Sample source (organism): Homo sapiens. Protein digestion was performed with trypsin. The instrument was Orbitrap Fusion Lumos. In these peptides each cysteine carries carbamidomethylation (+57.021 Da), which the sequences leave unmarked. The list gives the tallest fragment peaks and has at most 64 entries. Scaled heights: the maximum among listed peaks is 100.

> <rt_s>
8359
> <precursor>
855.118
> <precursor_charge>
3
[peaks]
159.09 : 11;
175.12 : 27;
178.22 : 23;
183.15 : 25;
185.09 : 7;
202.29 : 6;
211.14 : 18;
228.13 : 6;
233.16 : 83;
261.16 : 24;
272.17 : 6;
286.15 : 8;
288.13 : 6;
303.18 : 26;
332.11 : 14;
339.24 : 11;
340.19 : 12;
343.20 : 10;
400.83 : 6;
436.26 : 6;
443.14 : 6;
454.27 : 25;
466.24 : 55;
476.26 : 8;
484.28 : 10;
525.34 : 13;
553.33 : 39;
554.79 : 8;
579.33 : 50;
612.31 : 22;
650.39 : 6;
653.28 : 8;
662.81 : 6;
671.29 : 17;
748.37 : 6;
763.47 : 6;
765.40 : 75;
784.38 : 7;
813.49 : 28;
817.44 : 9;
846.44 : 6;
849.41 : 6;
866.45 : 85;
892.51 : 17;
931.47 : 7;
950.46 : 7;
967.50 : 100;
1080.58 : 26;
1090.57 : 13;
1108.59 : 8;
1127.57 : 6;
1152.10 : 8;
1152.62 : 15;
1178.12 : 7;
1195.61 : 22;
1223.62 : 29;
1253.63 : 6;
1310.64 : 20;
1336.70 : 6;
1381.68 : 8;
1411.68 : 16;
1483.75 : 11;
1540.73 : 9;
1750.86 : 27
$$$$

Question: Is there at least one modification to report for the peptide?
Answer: None.

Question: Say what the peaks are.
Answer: 159.09 [immonium W], 175.12 [y1], 183.15 [internal PI-CO], 211.14 [internal PI], 233.16 [a2], 261.16 [b2], 286.15 [y2-NH3], 288.13 [internal TW], 303.18 [y2], 332.11 [internal TDD], 339.24 [internal PIK], 340.19 [internal PLE], 343.20 [internal KDV], 454.27 [internal PIKD], 466.24 [y3], 553.33 [internal PIKDV], 579.33 [y4], 650.39 [internal PIKDVP], 671.29 [internal PLETDD], 748.37 [y5-NH3], 765.40 [y5], 813.49 [b7], 866.45 [y6], 950.46 [y7-NH3], 967.50 [y7], 1080.58 [y8], 1152.10 [y19++], 1195.61 [y9], 1310.64 [y10], 1411.68 [y11], 1540.73 [y12], 1750.86 [y14]

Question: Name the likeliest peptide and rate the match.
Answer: IFPIKDVPLETDDLTTWLYQR
Match probability: 0.99
Also possible: none in contention

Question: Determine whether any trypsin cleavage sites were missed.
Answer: Number missed: 1, directly after K5.

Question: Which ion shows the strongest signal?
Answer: The signal at m/z 967.50 corresponds to y7, namely the last 7 residues (TTWLYQR), charge 1+.

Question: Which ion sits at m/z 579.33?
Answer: m/z 579.33 is labelled y4, which refers to the last 4 residues (LYQR), charge 1+.

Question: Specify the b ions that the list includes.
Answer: b2 and b7.